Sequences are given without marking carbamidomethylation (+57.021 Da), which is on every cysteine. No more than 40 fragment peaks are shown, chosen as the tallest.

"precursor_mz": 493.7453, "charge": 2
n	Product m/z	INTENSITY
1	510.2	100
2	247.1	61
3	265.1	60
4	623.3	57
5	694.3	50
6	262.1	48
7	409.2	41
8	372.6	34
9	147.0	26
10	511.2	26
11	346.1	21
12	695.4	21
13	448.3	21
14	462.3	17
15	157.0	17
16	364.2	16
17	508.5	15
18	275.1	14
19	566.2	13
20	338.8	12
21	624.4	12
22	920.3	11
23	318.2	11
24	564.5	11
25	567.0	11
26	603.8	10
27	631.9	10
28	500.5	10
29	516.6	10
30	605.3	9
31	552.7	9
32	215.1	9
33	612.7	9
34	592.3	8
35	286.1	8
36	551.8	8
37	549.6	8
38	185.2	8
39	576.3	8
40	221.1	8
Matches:
  EYALTFDK: 99%
Formula: C46H67N9O15; Calculated mass: 985.4757 Da; Precursor error: +0.4 ppm; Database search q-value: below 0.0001; Measured neutral mass: 985.476 Da
Fragment matches:
y1 147.0
y2 262.1
a2 265.1
b2-H2O 275.1
y6-H2O^2 338.8
b3-H2O 346.1
b3 364.2
y3 409.2
y4 510.2
y4 13C 511.2
y5-H2O 605.3
y5 623.3
y5 13C 624.4
y6 694.3
y6 13C 695.4

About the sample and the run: Sampled organism(s): Filifactor alocis. Recorded for this sample: material: cells; medium: fastidious anaerobe agar; time: 3 days; extract: tryptic digest (PreOmics iST). The digestion used trypsin. Acquired on Orbitrap Fusion with HCD. Fragments were measured at unit resolution, so match them within 0.5 m/z.